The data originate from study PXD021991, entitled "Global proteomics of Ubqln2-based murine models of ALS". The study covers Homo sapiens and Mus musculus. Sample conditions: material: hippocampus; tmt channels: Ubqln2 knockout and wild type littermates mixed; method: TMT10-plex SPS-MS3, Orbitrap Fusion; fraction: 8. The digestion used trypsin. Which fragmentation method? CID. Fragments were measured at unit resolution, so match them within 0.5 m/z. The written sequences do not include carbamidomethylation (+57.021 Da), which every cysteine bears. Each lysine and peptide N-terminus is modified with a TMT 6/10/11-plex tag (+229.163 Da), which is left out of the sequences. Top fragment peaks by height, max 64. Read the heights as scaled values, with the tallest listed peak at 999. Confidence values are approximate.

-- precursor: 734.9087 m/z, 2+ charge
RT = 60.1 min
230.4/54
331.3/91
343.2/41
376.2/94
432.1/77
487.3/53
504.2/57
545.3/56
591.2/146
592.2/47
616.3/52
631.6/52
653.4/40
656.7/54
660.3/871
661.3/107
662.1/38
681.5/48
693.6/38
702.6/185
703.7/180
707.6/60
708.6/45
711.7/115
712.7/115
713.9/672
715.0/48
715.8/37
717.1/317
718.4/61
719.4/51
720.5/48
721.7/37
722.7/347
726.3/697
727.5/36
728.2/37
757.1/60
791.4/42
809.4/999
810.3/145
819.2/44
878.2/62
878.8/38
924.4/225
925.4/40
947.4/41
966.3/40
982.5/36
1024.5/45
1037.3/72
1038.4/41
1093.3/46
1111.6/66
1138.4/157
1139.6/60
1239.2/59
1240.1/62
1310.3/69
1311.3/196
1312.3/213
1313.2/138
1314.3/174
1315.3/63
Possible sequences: {"TTLDSMSQK": "99%"}
Modified residues: only the fixed ones | Formula: C56[13C]8H111N13[15N]2O21S | Calculated mass: 1467.8009 Da | Intensity explained: 53% | Cleavages seen: 8 of 8 | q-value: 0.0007 | Order not fixed by the main ion series: none
Annotated peaks:
376.2	y1
504.2	y2
591.2	y3
722.7	y4
809.4	y5
924.4	y6
1138.4	y8
331.3	b1
432.1	b2
545.3	b3
660.3	b4
1093.3	b8
487.3	y2-NH3
791.4	y5-H2O
947.4	b7-H2O
726.3	precursor-H2O++
592.2	y3 isotope
661.3	b4 isotope
810.3	y5 isotope
925.4	y6 isotope
1139.6	y8 isotope